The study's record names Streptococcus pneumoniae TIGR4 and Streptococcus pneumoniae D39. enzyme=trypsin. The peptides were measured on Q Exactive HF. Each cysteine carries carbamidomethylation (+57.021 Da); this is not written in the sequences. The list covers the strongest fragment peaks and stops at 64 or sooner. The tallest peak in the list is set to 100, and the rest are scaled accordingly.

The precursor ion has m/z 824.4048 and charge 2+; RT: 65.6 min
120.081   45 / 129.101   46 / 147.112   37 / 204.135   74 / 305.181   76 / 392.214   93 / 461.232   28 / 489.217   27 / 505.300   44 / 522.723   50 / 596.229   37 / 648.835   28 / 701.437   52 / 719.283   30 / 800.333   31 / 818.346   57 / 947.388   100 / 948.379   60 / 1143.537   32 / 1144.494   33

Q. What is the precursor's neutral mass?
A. 1646.795 Da, which is the difference m/z − 1.00728 multiplied by 2.

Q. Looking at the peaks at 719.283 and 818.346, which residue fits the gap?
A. The gap is 99.063, which matches valine (V), residue mass 99.068.

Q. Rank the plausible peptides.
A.
* FGFHDDVEPVLSTGK (confidence 99%)

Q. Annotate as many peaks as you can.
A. 947.39 [b8]; 392.21 [y4]; 305.18 [y3]; 204.14 [y2]; 818.35 [b7]; 522.72 [b9^2+]; 129.10 [y1-H2O]; 120.08 [F immonium]; 505.30 [y5]; 147.11 [y1]; 800.33 [b7-H2O]; 719.28 [b6]; 648.84 [y12^2+]; 461.23 [a4]; 489.22 [b4]

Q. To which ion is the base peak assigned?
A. m/z: 947.388 | Ion: b8 | Description: the first 8 residues (FGFHDDVE), charge 1+

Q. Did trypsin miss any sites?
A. None were missed.